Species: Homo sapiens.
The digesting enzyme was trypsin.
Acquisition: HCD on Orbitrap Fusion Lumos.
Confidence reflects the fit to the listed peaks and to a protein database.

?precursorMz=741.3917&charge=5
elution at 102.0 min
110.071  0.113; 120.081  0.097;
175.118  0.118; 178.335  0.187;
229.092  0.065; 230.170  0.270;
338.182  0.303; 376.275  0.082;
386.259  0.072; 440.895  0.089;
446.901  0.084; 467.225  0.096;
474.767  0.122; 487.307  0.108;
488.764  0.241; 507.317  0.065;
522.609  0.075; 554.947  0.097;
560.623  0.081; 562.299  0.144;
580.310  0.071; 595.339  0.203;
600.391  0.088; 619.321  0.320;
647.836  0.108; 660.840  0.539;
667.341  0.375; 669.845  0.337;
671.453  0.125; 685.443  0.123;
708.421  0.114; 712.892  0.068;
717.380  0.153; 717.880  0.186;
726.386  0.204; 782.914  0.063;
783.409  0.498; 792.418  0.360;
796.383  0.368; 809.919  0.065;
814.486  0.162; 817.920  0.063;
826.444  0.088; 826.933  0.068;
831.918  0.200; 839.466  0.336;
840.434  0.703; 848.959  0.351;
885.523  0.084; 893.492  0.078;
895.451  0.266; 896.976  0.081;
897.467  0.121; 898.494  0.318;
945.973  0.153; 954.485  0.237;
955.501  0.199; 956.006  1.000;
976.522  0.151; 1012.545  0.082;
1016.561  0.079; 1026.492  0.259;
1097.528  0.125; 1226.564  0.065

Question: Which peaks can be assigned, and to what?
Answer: 956.006 [y14++], 840.434 [b12++], 660.840 [b9-H2O++], 783.409 [b11++], 667.341 [y5], 796.383 [y6], 792.418 [y11++], 848.959 [y12++], 669.845 [b9++], 839.466 [b5], 619.321 [b8++], 898.494 [y13++], 338.182 [y2], 230.170 [tag ion], 895.451 [y7], 1026.492 [y8], 488.764 [b6++], 954.485 [b14++], 726.386 [b10++], 595.339 [b3], 831.918 [b12-NH3++], 955.501 [y22+++], 717.880 [b10-NH3++], 945.973 [b14-NH3++], 717.380 [b10-H2O++], 976.522 [b6], 562.299 [b7++], 1097.528 [y9], 685.443 [int(DVIK[+229.1629])], 175.118 [y1], 708.421 [b4], 110.071 [imm H], 487.307 [int(K[+229.1629]E)], 120.081 [imm F], 467.225 [y3], 600.391 [int(IK[+229.1629]E)], 446.901 [b9+++], 1012.545 [y15++], 560.623 [b12+++], 896.976 [b13++], 522.609 [b11+++], 580.310 [y4], 1226.564 [y10], 229.092 [int(NN)]

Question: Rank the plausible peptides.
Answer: [+229.1629]-LHDLMHFNTLNNIDVIK[+229.1629]EAMVESIEYR [high]